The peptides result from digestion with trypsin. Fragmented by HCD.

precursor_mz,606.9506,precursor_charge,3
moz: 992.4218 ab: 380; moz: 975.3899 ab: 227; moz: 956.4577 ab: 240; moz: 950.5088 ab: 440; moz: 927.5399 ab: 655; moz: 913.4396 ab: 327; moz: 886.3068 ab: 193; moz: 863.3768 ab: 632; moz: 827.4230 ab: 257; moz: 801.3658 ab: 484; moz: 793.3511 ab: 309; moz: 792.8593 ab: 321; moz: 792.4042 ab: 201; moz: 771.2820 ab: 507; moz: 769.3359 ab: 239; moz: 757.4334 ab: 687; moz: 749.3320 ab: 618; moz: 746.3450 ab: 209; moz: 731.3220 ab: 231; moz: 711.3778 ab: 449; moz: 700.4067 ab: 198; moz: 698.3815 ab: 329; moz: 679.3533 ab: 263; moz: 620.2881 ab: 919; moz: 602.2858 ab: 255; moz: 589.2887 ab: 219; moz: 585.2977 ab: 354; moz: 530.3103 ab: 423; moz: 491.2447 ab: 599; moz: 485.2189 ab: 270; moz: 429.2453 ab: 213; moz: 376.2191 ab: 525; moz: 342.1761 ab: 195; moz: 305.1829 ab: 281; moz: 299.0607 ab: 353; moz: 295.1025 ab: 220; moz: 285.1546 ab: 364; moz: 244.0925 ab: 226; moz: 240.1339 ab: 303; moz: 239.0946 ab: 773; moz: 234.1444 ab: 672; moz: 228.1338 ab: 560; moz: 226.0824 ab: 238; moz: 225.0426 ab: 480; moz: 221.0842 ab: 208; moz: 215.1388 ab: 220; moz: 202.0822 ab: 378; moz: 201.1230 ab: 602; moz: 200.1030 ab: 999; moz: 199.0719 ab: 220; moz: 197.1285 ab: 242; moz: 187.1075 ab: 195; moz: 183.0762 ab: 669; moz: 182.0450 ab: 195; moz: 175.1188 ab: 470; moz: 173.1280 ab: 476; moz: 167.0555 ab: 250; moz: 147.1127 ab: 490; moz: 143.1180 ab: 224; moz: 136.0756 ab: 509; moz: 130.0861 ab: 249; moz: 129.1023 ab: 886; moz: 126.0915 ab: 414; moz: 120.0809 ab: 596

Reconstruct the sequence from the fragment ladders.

The precursor m/z of 606.9506 at charge 3+ translates to a neutral mass of 1817.830 Da.

Start at 19.018 (water plus a proton) and follow the y series from the C-terminus:
y1 147.1127: +128.0949 = K
y2 234.1444: +87.0317 = S
y3 305.1829: +71.0385 = A
y4 376.2191: +71.0362 = A
y5 491.2447: +115.0256 = D
y6 620.2881: +129.0434 = E
y7 749.3320: +129.0439 = E
y8 863.3768: +114.0448 = N
y9 992.4218: +129.0450 = E
The last y ion falls 826.42 short of MH+, which corresponds to a gap (residues unknown)

The b ladder begins at 1.007 (a proton) and is read from the N-terminus:
b2 200.1030: +199.0957 = maybe A + Q; order not shown
b? 585.2977: +385.1947 = a gap (residues unknown)
b? 698.3815: +113.0838 = L/I
b? 827.4230: +129.0415 = E
b? 956.4577: +129.0347 = E

From these steps alone: [199.0957 Da][385.1947 Da]LEENEEDAASK. Mass does not tell L from I, so L stands for either.

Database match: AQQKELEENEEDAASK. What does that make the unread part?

AQ weighs 199.096, for the gap of 199.0957.
QKE weighs 385.196, for the gap of 385.1947.
The whole peptide comes to 1817.828 Da, against 1817.830 measured.

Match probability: 0.99
Interpreted peaks: y1 = 147.11; y2 = 234.14; y3 = 305.18; y4 = 376.22; y5 = 491.24; y6 = 620.29; y7 = 749.33; y8 = 863.38; y9 = 992.42; y13(2+) = 746.35; b2 = 200.10; b5 = 585.30; b6 = 698.38; b7 = 827.42; b8 = 956.46; b14(2+) = 793.35; y1-18 = 129.10; y1-17 = 130.09; y7-18 = 731.32; y9-17 = 975.39; y14-18(2+) = 801.37; b2-17 = 183.08